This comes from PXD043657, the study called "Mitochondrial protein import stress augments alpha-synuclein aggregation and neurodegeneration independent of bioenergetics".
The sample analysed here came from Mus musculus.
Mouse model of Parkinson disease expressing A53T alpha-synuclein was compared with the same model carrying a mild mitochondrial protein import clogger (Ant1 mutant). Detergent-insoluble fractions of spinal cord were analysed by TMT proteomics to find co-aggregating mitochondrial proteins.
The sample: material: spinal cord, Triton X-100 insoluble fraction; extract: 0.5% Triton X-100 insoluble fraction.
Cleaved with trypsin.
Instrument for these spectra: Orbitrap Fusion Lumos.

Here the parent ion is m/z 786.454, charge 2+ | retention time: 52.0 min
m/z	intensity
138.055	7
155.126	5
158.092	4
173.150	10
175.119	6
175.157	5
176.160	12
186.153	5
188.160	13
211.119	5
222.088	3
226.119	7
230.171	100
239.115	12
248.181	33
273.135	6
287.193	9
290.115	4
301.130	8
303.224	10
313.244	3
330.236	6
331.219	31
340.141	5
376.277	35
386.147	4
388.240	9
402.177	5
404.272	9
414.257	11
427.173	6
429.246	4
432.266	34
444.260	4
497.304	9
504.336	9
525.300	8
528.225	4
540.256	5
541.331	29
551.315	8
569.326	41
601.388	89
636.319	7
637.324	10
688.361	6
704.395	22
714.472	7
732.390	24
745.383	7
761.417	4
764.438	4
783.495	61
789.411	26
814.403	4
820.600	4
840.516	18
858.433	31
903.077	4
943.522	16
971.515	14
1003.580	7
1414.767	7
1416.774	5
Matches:
* (+229.16)-TTHYGS(-18.01)LPQK(+229.16) (0.90)
Modifications: a TMT 6/10/11-plex tag on the N-terminus, dehydration on S6 and a TMT 6/10/11-plex tag on K10
Elemental formula: C66[13C]8H116N16[15N]2O19
Share of listed intensity explained: 75%
Protein: Myelin basic protein (Mbp, P04370)
Organism: Mus musculus
Peak assignments: 230.171 -> whole tag, 601.388 -> y3, 783.495 -> y5, 569.326 -> b3, 376.277 -> y1, 432.266 -> b2, 331.219 -> b1, 858.433 -> b6, 541.331 -> a3, 789.411 -> b5, 732.390 -> b4, 704.395 -> a4, 840.516 -> y6, 943.522 -> a7, 971.515 -> b7, 239.115 -> int TH, 414.257 -> b2-H2O, 303.224 -> a1, 504.336 -> y2, 404.272 -> a2, 301.130 -> int HY, 551.315 -> b3-H2O, 1003.580 -> y7, 714.472 -> y4, 226.119 -> int PQ, 273.135 -> int HY-CO, 427.173 -> int HYGS(-18.01), 211.119 -> int TH-CO, 402.177 -> int THY, 761.417 -> a5, 290.115 -> int YGS(-18.01)